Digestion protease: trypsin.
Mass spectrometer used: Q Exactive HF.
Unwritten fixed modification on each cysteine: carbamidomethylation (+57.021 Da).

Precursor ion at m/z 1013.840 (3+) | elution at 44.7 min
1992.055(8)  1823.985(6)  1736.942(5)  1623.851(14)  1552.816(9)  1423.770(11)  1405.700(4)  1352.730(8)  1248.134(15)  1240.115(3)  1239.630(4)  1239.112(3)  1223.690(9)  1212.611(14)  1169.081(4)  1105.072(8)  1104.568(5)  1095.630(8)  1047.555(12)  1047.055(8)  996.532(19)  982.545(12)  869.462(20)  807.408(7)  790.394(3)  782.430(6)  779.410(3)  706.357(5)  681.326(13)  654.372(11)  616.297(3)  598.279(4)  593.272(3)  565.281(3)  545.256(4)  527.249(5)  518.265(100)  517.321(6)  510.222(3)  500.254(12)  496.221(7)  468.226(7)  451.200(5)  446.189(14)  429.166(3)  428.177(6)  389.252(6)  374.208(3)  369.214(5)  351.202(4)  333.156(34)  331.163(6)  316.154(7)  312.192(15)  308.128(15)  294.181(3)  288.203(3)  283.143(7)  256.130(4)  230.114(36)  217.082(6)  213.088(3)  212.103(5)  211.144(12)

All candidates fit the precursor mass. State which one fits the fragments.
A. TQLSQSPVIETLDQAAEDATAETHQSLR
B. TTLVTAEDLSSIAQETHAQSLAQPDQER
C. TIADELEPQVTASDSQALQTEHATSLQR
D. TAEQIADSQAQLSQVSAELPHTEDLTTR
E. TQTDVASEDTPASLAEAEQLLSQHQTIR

Option: E; peptide: TQTDVASEDTPASLAEAEQLLSQHQTIR. Series b and y, matched ions: 3 for A, 0 for B, 0 for C, 0 for D and 27 for E.

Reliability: confident
Annotation:
b2-18 212.10
b2-17 213.09
int. TD 217.08
b2 230.11
int. PAS 256.13
y2 288.20
int. TDV 316.15
b3 331.16
int. PASL 369.21
y3 389.25
b4-18 428.18
b4-17 429.17
b4 446.19
b5-18 527.25
b5 545.26
b6-18 598.28
b6 616.30
y5 654.37
y6 782.43
y7 869.46
y8 982.55
y18^2 996.53
y19^2 1047.06
y19^2 M+1 1047.56
y9 1095.63
y20^2 1104.57
y20^2 M+1 1105.07
y21^2 1169.08
y22^2 1212.61
y10 1223.69
y23-18^2 1239.11
y23^2 1248.13
y11 1352.73
y26^2 1405.70
y12 1423.77
y13 1552.82
y14 1623.85
y15 1736.94
y16 1823.99
y18 1992.06